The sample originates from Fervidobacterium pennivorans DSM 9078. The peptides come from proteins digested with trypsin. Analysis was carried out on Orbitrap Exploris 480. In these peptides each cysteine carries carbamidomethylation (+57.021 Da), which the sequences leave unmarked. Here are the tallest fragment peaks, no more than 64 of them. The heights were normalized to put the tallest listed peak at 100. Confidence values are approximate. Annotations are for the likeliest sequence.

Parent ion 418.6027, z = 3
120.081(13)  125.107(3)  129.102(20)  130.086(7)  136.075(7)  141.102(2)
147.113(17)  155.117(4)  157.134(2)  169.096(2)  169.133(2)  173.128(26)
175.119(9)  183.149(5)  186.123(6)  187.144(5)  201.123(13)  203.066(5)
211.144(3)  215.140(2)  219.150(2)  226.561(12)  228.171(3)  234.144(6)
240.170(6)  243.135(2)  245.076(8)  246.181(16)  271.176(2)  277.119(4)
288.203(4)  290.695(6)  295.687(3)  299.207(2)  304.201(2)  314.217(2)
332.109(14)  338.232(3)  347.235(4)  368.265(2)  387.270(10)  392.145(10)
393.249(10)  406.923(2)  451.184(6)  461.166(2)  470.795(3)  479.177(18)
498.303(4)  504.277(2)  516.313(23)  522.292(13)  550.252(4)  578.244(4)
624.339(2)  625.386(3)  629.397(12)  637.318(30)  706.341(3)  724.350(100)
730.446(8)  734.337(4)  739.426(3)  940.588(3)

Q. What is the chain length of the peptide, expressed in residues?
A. A total of 11 residues.

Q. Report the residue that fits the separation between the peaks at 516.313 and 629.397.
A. The spacing comes out at 113.084. That corresponds to leucine or isoleucine (L/I), residue mass 113.084.

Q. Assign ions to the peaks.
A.
y1 +R	175.119
y2 +L	288.203
y3 +V	387.270
y4 +E	516.313
y5 +L	629.397
y6 +T	730.446
y8 +PL	940.588
y8^2	470.795
b2 +KG	186.123
b3 +K	314.217
y2-NH3	271.176
y4-H2O	498.303
b2-NH3	169.096
b6-H2O^2	304.201

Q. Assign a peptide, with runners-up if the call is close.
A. KGKPLTLEVLR
P(correct): 99%
Further peaks fit a co-eluting peptide: LSDEFVK (2+), giving y1 147.113, b2 201.123, y2 246.181, y3 393.249, y4 522.292, y5 637.318, y6 724.350